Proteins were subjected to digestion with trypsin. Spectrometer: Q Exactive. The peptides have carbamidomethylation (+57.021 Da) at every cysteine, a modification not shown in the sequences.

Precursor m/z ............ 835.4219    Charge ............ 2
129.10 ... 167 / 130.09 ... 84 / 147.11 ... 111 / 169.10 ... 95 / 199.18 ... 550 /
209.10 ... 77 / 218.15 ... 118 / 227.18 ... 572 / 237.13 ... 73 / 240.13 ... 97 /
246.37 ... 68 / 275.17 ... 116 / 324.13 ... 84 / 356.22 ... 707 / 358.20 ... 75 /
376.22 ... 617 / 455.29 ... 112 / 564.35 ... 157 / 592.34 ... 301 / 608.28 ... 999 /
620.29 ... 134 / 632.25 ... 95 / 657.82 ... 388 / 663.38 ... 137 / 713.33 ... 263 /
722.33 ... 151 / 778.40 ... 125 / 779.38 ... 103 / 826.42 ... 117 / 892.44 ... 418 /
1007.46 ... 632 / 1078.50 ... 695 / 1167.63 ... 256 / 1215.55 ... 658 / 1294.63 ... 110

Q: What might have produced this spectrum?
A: LLEVHADSGKEDTGAK (prob. 99%)

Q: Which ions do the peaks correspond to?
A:
y12++	608.28
b3	356.22
y11	1078.50
y12	1215.55
y10	1007.46
y4	376.22
b2	227.18
a2	199.18
y9	892.44
y13++	657.82
b5	592.34
y14-H2O++	713.33
y1-H2O	129.10
a5	564.35
y14++	722.33
b6	663.38
y6	620.29
b7	778.40
y2	218.15
precursor-H2O++	826.42
y3	275.17
b4	455.29
y1	147.11
b12	1294.63
y1-NH3	130.09
int HA	209.10
y4-H2O	358.20
int VH	237.13

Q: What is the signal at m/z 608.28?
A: The signal at m/z 608.28 corresponds to y12++, namely the last 12 residues (HADSGKEDTGAK), charge 2+.